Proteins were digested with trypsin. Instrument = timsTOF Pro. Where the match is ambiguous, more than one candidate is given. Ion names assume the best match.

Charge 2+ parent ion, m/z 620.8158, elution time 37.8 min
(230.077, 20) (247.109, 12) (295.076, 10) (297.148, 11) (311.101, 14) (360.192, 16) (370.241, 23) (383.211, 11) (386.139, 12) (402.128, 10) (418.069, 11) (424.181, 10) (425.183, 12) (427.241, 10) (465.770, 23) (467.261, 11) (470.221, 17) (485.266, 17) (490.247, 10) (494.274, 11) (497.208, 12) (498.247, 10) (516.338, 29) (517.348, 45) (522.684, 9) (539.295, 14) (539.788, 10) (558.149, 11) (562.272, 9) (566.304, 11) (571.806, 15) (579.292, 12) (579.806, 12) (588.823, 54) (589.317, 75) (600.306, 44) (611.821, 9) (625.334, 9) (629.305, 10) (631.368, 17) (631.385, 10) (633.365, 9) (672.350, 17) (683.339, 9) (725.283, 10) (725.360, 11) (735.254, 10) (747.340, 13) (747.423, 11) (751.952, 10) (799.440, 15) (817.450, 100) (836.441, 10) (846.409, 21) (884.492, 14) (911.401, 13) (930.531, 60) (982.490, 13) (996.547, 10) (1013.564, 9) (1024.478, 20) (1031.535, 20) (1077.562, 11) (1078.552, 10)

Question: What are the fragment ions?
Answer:
516.34	y5
631.39	y6
817.45	y7
930.53	y8
465.77	y8++
1077.56	y9
539.30	y9++
311.10	b2
424.18	b3
725.28	b5
370.24	y4-H2O
799.44	y7-H2O
1013.56	y9-CH4SO
846.41	b7-CH4SO
611.82	prec-H2O++

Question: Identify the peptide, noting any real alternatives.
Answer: YM[Oxidation]IWDKGLAK
Posterior probability: 0.99

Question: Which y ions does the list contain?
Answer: y5, y6, y7, y8 and y9.

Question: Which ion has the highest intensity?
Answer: That peak, m/z 817.450, is y7: the last 7 residues (WDKGLAK), charge 1+.